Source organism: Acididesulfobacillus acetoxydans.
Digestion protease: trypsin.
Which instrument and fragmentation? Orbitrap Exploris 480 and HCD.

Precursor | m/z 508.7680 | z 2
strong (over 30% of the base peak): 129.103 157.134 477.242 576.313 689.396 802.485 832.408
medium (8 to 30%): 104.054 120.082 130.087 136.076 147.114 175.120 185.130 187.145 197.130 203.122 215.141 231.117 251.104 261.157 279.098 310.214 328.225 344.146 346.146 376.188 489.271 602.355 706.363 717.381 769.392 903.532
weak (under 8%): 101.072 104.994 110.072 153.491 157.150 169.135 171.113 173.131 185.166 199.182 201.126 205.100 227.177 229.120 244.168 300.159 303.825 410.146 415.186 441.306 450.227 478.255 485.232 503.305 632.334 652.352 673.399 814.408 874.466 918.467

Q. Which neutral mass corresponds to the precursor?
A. 1015.521 Da, calculated as (m/z − 1.00728) × 2.

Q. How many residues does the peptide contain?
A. 10 residues.

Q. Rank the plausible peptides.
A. AIDDLIDGGK (prob. 99%)

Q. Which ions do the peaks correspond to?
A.
  129.103 y1-H2O+
  130.087 y1-NH3+
  147.114 y1+
  157.134 a2+
  185.130 b2+
  261.157 y3+
  300.159 b3+
  344.146 IDD internal
  376.188 y4+
  415.186 b4+
  489.271 y5+
  602.355 y6+
  717.381 y7+
  814.408 y8-H2O+
  832.408 y8+
Likely interfering peptide: LTLLVTGGSR, charge 2, m/z 508.81; its peaks: y1+ 175.120, b2+ 215.141, b3+ 328.225, y5+ 477.242, y6+ 576.313, y7+ 689.396, y8+ 802.485, y9+ 903.532